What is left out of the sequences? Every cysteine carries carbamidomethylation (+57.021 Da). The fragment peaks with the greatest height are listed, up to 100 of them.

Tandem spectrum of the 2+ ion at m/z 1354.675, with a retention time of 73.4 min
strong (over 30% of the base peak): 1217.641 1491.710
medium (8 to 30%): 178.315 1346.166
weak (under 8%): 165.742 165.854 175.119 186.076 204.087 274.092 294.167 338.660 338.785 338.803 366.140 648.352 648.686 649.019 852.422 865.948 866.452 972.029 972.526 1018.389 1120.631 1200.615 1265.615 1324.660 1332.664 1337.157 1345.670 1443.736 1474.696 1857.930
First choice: HRQGPVNLLSDPEQGVEVTGQYER (possible)
Labelled peaks: 175.119 y1+; 294.167 b2+; 852.422 y7+; 1200.615 b11-NH3+; 1217.641 b11+; 1265.615 y11+; 1345.670 precursor-H2O++; 1346.166 precursor-NH3++; 1443.736 b13+; 1474.696 y13-NH3+; 1491.710 y13+

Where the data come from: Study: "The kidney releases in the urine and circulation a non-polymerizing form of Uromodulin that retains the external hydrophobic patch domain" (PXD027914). The origin of the sample is Homo sapiens. Sample conditions: method: Orbitrap Fusion Lumos, trypsin digest, EThcD. The digestion used trypsin. MS2 fragmentation method: HCD.